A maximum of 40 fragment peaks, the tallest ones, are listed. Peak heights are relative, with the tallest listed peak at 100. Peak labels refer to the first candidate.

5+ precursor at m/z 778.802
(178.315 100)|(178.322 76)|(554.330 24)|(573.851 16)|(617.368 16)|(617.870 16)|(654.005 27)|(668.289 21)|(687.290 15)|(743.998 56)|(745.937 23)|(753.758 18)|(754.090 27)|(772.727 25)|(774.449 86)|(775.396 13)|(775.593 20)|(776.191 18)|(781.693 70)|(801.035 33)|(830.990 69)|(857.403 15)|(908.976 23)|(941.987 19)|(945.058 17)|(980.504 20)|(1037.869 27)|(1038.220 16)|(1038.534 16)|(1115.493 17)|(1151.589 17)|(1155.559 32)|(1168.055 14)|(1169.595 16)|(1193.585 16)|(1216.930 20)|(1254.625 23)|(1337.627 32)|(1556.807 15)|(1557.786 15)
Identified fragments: y16++ (774.449), b22+++ (781.693), y17++ (830.990), b21+++ (743.998), c26++ (1337.627), y17+++ (554.330), y15++ (745.937), b18+++ (668.289), p-NH3^5 13C (775.593), b21++ (1115.493), y11++ (573.851), y12++ 13C (617.870), y12++ (617.368), b25+++ (857.403), c12++ (687.290), p-NH3^5 (775.396)
Likeliest peptide: GTEHRDEM[Oxidation]TPEGFLSNNAGGILGGISSGQPIVAHLALK
Certainty: 60%
Alternative assignments: other (confidence 40%)
Measured neutral mass: 3888.974 Da

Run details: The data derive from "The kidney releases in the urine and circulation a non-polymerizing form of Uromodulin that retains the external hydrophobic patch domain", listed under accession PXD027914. Experimental condition: organism: Homo sapiens; method: Orbitrap Fusion Lumos, trypsin digest, EThcD. The protease used was trypsin. Acquired with EThcD fragmentation.